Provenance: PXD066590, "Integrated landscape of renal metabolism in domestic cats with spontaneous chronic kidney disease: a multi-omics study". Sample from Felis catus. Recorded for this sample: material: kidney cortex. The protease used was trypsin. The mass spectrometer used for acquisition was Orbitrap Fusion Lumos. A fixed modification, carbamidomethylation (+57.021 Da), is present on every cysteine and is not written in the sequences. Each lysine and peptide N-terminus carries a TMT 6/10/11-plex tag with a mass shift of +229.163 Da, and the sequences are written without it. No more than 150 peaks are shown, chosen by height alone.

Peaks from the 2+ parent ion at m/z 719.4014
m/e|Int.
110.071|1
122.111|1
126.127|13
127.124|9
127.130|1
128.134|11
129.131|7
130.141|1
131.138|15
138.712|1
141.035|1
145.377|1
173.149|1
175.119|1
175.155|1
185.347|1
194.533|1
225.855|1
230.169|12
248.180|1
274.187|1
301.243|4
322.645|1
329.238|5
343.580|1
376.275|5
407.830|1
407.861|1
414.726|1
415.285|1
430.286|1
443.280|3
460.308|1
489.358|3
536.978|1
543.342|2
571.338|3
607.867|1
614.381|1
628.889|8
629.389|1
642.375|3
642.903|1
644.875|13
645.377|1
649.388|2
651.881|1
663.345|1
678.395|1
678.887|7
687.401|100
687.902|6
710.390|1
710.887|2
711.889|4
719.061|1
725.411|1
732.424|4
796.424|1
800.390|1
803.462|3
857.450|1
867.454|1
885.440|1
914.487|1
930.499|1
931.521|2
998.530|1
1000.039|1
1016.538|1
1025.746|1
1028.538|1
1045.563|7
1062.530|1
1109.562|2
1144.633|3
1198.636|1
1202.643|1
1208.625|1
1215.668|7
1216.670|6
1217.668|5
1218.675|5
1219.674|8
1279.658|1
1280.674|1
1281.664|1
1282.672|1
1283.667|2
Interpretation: VNQAM(+15.99)CLK, probability 99%
Mods: oxidation on M5 | Formula: C55[13C]8H110N14[15N]2O17S2 | Error: -0.2 ppm | Backbone bonds with an ion: 7 of 7 | Protein's organism: Felis catus | Precursor neutral mass: 1436.788 Da | Order taken from the database: none
Labelled peaks:
376.275: y1+
489.358: y2+
649.388: y3+
796.424: y4+
867.454: y5+
1109.562: y7+
329.238: b1+
443.280: b2+
571.338: b3+
642.375: b4+
1062.530: b7+
732.424: y4-CH4SO+
803.462: y5-CH4SO+
931.521: y6-CH4SO+
1045.563: y7-CH4SO+
725.411: b5-CH4SO+
885.440: b6-CH4SO+
998.530: b7-CH4SO+
301.243: a1+
415.285: a2+
543.342: a3+
614.381: a4+
687.401: parent-CH4SO++
710.390: parent-H2O++
710.887: parent-NH3++
230.169: whole tag
126.127: reporter ion
127.124: reporter ion
127.130: reporter ion
128.134: reporter ion
129.131: reporter ion
130.141: reporter ion
131.138: reporter ion
687.902: parent-CH4SO++ iso1